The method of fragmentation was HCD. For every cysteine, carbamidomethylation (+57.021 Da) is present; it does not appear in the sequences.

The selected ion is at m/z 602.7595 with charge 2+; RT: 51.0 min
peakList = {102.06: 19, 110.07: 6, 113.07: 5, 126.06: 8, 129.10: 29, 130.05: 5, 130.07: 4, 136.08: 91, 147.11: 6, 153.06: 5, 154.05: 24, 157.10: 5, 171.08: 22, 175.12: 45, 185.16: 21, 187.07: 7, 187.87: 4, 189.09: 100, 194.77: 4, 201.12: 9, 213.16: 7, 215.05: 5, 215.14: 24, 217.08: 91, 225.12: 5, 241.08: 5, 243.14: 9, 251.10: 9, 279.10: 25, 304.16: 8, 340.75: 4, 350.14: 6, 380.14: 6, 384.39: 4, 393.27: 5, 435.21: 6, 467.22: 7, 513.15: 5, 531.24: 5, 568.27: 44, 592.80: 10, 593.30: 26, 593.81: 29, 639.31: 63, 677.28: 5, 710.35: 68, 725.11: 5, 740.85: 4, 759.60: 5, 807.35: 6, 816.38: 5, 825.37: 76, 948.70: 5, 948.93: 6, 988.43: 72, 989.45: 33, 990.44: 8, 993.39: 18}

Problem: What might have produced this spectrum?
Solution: SEYDAATYER
Confidence in the match: almost certain, 99%

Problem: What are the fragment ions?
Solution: imm(E) 102.06 | imm(Y) 136.08 | y1 175.12 | DA internal 187.07 | a2 189.09 | b2 217.08 | YD-CO internal 251.10 | YD internal 279.10 | y2 304.16 | YDA internal 350.14 | b3 380.14 | y3 467.22 | y4 568.27 | y5 639.31 | y6 710.35 | y7-H2O 807.35 | y7 825.37 | y8 988.43

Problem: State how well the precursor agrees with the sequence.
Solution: Theoretical m/z = 602.7595, thus error = 0.0 ppm.